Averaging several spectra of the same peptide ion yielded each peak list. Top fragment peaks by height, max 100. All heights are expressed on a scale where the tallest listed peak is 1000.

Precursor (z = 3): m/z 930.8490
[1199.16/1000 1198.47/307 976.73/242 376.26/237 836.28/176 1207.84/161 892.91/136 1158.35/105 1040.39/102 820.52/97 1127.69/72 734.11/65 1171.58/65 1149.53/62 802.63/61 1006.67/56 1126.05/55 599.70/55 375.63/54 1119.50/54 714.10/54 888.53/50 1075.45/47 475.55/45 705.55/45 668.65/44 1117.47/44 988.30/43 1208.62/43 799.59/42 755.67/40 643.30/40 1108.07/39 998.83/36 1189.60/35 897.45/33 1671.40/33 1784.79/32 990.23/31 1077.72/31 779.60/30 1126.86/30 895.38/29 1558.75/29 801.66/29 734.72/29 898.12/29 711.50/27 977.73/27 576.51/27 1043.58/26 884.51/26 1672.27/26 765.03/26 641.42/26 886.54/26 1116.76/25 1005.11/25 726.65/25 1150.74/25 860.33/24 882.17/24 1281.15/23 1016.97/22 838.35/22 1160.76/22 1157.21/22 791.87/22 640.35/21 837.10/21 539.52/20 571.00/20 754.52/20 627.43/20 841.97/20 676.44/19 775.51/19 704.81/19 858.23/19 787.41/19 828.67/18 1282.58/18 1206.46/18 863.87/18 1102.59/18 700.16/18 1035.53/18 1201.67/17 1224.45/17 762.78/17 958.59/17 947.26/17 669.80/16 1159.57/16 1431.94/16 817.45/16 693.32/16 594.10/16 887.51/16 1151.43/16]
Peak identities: {"y1": 376.26, "y2": 475.55, "y3": 576.51, "y4": 705.55, "y5": 820.52, "y7": 1006.67, "b4": 641.42, "b5": 755.67, "b8": 998.83, "b9": 1127.69, "b10": 1198.47, "b13": 1558.75, "b14²⁺": 836.28, "b15²⁺": 892.91, "b18²⁺": 1043.58, "b21²⁺": 1207.84, "b21-H2O²⁺": 1199.16, "b20²⁺ or y20-H2O²⁺": 1158.35}
Sequence: (+229.16)-INAINAATEASC(+57.02)LILSVDETVK(+229.16)
Confidence: 0.99
Explained intensity: 50%
Bond coverage: 13 of 21
Order not fixed by the main ion series: I1-I4, A6-T8, S11-L13, S16-V17

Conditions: Organism of origin: Zea mays. Fragmentation technique: CID. MS2 resolution: low (0.5 m/z tolerance).